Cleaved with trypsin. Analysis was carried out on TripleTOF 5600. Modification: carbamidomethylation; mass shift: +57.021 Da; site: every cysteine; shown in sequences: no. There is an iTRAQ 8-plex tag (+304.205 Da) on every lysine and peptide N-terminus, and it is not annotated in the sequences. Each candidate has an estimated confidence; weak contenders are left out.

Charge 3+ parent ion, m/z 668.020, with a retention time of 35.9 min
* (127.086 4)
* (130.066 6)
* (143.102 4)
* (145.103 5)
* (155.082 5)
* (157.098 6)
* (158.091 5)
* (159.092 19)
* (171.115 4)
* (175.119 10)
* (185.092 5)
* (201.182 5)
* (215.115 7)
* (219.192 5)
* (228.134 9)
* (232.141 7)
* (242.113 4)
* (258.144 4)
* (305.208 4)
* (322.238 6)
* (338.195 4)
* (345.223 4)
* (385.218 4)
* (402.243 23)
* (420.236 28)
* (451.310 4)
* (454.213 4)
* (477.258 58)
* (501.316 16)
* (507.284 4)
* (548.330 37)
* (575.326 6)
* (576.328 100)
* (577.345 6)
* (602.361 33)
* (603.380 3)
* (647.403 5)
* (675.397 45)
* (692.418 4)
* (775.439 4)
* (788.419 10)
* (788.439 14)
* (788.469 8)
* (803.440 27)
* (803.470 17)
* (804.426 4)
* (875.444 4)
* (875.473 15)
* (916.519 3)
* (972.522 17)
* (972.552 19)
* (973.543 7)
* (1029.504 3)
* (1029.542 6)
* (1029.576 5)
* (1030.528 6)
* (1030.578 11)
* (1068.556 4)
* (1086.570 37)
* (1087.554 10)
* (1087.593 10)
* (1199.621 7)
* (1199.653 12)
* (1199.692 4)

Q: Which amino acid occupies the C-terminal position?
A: Arginine, i.e. R.

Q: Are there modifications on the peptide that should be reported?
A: No, none.

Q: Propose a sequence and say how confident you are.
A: DGVVQLGGPSWTVGLGR
Match probability: 0.99

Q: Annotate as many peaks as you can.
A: b3 at 576.328; b2 at 477.258; b4 at 675.397; y11 at 1086.570; a3 at 548.330; y6 at 602.361; b1 at 420.236; y4 at 402.243; immonium W at 159.092; b5 at 803.470; y9 at 972.522; y5 at 501.316; y8 at 875.473; y7 at 788.439; y12 at 1199.653; b8 at 1030.578; y1 at 175.119; VQ internal at 228.134; y2-NH3 at 215.115; y2 at 232.141; b7 at 973.543; y10 at 1029.542; GV internal at 157.098; y10 13C at 1030.528; a4 at 647.403; GP internal at 155.082; PS internal at 185.092; y1-NH3 at 158.091; TVG internal at 258.144; cleaved tag at 305.208; GP-CO internal at 127.086; GPS internal at 242.113; y3 at 345.223; y11-H2O at 1068.556; y4-NH3 at 385.218; LG internal at 171.115

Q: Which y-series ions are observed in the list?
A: y1, y2, y3, y4, y5, y6, y7, y8, y9, y10, y11 and y12.

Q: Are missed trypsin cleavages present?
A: No.

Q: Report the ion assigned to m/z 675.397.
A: You are looking at b4 at m/z 675.397, which corresponds to the first 4 residues (DGVV), charge 1+.

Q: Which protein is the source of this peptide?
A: Peroxidase (Ahy_A08g039956, A0A445BYE3), residues 136 to 152 (shared; other genes: 1).